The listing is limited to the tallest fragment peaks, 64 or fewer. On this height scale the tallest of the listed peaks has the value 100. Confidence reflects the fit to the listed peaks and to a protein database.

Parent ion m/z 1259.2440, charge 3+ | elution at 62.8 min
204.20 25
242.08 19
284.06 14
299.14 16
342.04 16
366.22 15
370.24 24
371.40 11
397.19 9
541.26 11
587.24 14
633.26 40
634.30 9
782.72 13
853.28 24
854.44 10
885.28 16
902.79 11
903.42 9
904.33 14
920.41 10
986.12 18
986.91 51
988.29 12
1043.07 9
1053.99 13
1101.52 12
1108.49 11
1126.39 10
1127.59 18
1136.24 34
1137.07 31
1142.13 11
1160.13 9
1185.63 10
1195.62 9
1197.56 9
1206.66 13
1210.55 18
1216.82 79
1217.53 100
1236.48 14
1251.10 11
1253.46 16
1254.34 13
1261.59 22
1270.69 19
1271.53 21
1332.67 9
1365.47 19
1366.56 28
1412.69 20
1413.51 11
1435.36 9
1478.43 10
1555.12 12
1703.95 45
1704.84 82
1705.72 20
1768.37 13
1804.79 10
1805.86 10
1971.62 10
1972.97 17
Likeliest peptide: GAP[Oxidation]GAP[Oxidation]GEAGRP[Oxidation]GLP[Oxidation]GPMGLP[Oxidation]GFC[Carbamidomethyl]EPAAC[Carbamidomethyl]LGASAYASAR (35%)
Measured neutral mass: 3774.710 Da
Labelled peaks: 242.08 = b3 | 284.06 = y5²⁺ | 299.14 = b4 | 342.04 = a5 | 370.24 = b5 | 853.28 = y9 | 854.44 = y9+i | 902.79 = b20²⁺ | 986.91 = y19²⁺ | 1043.07 = y20²⁺ | 1108.49 = y11-H2O | 1126.39 = y11 | 1136.24 = y34³⁺ | 1160.13 = y35³⁺ | 1185.63 = y23²⁺ | 1197.56 = y12 | 1216.82 = y37³⁺ | 1236.48 = b14 | 1253.46 = parent-H2O³⁺ | 1261.59 = y25-H2O²⁺ | 1270.69 = y25²⁺ | 1332.67 = b15-NH3 | 1365.47 = y14 | 1703.95 = y34²⁺ | 1804.79 = b20 | 1805.86 = b20+i | 1971.62 = y19

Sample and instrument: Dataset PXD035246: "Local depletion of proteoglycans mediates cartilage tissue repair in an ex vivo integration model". Organism(s): Sus scrofa domesticus. Proteins were digested with trypsin. Precursors were fragmented using HCD; instrument: Orbitrap Fusion Lumos. Fragments were measured at unit resolution, so match them within 0.5 m/z.